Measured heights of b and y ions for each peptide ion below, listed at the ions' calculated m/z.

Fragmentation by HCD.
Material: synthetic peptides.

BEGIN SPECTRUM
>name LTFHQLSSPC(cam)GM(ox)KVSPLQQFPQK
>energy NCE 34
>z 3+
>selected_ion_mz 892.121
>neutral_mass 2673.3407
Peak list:
- 147.113 | 20 y1;
- 275.171 | 17 y2;
- 372.224 | 100 y3;
- 499.266 | 23 b4;
- 519.293 | 21 y4;
- 586.327 | 15 y10++;
- 627.325 | 43 b5;
- 647.351 | 11 y5;
- 740.409 | 32 b6;
- 775.410 | 14 y6;
- 827.441 | 13 b7;
- 914.473 | 17 b8;
- 924.461 | 11 y16++;
- 985.547 | 35 y8;
- 1072.579 | 31 y9;
- 1078.535 | 12 b19++;
- 1171.647 | 10 y10;
- 1228.578 | 14 b11
END SPECTRUM

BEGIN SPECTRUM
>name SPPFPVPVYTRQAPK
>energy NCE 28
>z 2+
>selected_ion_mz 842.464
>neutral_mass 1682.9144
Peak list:
- 147.113 | 3 y1;
- 185.092 | 36 b2;
- 244.166 | 21 y2;
- 282.145 | 37 b3;
- 315.203 | 3 y3;
- 429.213 | 47 b4;
- 526.266 | 5 b5;
- 530.301 | 22 y9++;
- 579.835 | 1 y10++;
- 599.362 | 2 y5;
- 625.334 | 23 b6;
- 628.362 | 35 y11++;
- 700.410 | 4 y6;
- 701.896 | 5 y12++;
- 720.885 | 5 b13++;
- 750.422 | 31 y13++;
- 769.412 | 2 b14++;
- 798.948 | 76 y14++;
- 821.456 | 2 b8;
- 863.473 | 6 y7;
- 962.542 | 2 y8;
- 1059.595 | 77 y9;
- 1158.663 | 8 y10;
- 1255.716 | 100 y11;
- 1369.726 | 2 b12;
- 1402.784 | 14 y12;
- 1440.763 | 11 b13;
- 1499.837 | 51 y13
END SPECTRUM

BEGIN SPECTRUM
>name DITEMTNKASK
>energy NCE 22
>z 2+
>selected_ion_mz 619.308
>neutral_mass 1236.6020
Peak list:
- 147.113 | 9 y1;
- 229.118 | 25 b2;
- 234.145 | 11 y2;
- 305.182 | 7 y3;
- 330.166 | 12 b3;
- 390.208 | 4 y7++;
- 454.729 | 6 y8++;
- 459.209 | 10 b4;
- 502.740 | 3 b9++;
- 505.253 | 100 y9++;
- 546.255 | 2 b10++;
- 547.320 | 9 y5;
- 561.795 | 24 y10++;
- 590.249 | 5 b5;
- 648.367 | 23 y6;
- 691.297 | 6 b6;
- 779.408 | 27 y7;
- 908.451 | 20 y8;
- 933.435 | 2 b8;
- 1004.472 | 9 b9;
- 1009.498 | 42 y9;
- 1091.504 | 11 b10
END SPECTRUM

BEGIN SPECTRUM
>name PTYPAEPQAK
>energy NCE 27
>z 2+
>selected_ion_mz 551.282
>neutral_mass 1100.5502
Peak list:
- 147.113 | 2 y1;
- 199.108 | 28 b2;
- 218.150 | 3 y2;
- 362.171 | 15 b3;
- 370.701 | 18 y7++;
- 443.261 | 21 y4;
- 452.232 | 23 y8++;
- 459.224 | 1 b4;
- 530.261 | 1 b5;
- 572.304 | 2 y5;
- 643.341 | 7 y6;
- 659.304 | 4 b6;
- 740.394 | 100 y7;
- 884.415 | 1 b8;
- 903.457 | 41 y8;
- 955.452 | 1 b9;
- 1004.505 | 18 y9
END SPECTRUM

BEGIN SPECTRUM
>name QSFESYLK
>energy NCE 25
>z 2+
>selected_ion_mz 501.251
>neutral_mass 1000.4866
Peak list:
- 147.113 | 43 y1;
- 216.098 | 14 b2;
- 260.197 | 23 y2;
- 320.171 | 1 y5++;
- 363.166 | 2 b3;
- 393.705 | 37 y6++;
- 423.260 | 20 y3;
- 437.221 | 3 y7++;
- 510.292 | 100 y4;
- 639.335 | 59 y5;
- 742.304 | 1 b6;
- 786.403 | 49 y6;
- 855.388 | 3 b7;
- 873.435 | 20 y7
END SPECTRUM

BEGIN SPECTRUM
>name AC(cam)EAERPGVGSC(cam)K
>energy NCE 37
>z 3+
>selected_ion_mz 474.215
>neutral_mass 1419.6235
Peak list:
- 147.113 | 42 y1;
- 232.075 | 41 b2;
- 307.143 | 51 y2;
- 352.673 | 5 y7++;
- 361.118 | 12 b3;
- 394.175 | 16 y3;
- 430.724 | 22 y8++;
- 451.197 | 39 y4;
- 495.245 | 22 y9++;
- 530.764 | 100 y10++;
- 550.265 | 9 y5;
- 595.285 | 81 y11++;
- 607.287 | 9 y6;
- 675.300 | 15 y12++;
- 704.340 | 44 y7;
- 717.298 | 1 b6;
- 860.441 | 7 y8;
- 989.483 | 8 y9;
- 1060.520 | 9 y10;
- 1189.563 | 1 y11
END SPECTRUM

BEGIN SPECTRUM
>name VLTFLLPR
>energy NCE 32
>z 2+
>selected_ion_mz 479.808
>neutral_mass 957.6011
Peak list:
- 175.119 | 5 y1;
- 213.160 | 27 b2;
- 272.172 | 15 y2;
- 314.207 | 6 b3;
- 323.208 | 4 y5++;
- 385.256 | 19 y3;
- 498.340 | 48 y4;
- 645.408 | 37 y5;
- 746.456 | 100 y6;
- 859.540 | 9 y7
END SPECTRUM

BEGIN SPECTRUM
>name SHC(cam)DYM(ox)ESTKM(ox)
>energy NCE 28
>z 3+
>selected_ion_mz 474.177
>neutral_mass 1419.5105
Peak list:
- 166.053 | 23 y1;
- 225.098 | 49 b2;
- 294.148 | 26 y2;
- 332.113 | 7 b5++;
- 379.657 | 8 y6++;
- 385.129 | 14 b3;
- 395.196 | 26 y3;
- 405.631 | 12 b6++;
- 482.228 | 48 y4;
- 500.156 | 79 b4;
- 611.271 | 52 y5;
- 663.219 | 100 b5;
- 758.306 | 9 y6;
- 810.255 | 12 b6
END SPECTRUM

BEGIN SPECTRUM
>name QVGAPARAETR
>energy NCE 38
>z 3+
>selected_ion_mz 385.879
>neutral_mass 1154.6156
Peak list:
- 175.119 | 26 y1;
- 276.167 | 65 y2;
- 316.677 | 4 y5++;
- 352.196 | 18 y6++;
- 400.722 | 58 y7++;
- 405.209 | 6 y3;
- 436.241 | 7 y8++;
- 464.752 | 100 y9++;
- 476.246 | 17 y4;
- 514.286 | 7 y10++
END SPECTRUM

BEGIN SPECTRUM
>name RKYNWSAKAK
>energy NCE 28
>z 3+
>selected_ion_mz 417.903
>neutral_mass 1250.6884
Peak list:
- 147.113 | 58 y1;
- 218.150 | 32 y2;
- 417.282 | 53 y4;
- 504.314 | 100 y5;
- 553.299 | 31 b9++;
- 562.310 | 75 b4;
- 690.393 | 24 y6
END SPECTRUM